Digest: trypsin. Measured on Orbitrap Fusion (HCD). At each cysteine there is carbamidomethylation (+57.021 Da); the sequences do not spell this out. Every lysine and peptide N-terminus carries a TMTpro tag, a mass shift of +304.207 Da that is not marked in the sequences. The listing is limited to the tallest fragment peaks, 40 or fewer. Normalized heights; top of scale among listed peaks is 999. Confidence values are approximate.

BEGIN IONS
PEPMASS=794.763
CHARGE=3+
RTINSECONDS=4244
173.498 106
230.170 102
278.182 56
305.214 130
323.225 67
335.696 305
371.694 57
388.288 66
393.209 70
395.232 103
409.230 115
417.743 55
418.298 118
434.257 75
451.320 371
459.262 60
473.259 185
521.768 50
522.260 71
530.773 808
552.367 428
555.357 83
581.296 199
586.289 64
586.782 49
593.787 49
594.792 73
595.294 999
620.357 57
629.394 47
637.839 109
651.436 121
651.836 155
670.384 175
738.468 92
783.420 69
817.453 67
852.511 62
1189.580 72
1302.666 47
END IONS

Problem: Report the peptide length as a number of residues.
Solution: 15 residues.

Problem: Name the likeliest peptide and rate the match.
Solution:
- LHDFQDEIVENSVTK 99%

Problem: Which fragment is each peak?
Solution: b2²⁺ at 278.182, whole tag at 305.214, b3²⁺ at 335.696, b4²⁺ at 409.230, b1 at 418.298, y1 at 451.320, b5²⁺ at 473.259, b6-H2O²⁺ at 521.768, b6-NH3²⁺ at 522.260, b6²⁺ at 530.773, y2 at 552.367, b2 at 555.357, b7-H2O²⁺ at 586.289, b7-NH3²⁺ at 586.782, b7²⁺ at 595.294, y3 at 651.436, b8²⁺ at 651.836, b3 at 670.384, y4 at 738.468, y11²⁺ at 783.420, b4 at 817.453, y5 at 852.511, b7 at 1189.580, b8 at 1302.666

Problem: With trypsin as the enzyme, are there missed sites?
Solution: No missed sites.

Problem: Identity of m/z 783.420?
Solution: m/z 783.420 = y11²⁺; the last 11 residues (QDEIVENSVTK), charge 2+.

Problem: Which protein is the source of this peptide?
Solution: E3 ubiquitin protein ligase (Rnf20, D3ZYQ9), residues 856 to 870; it is shared, with other genes numbering 1.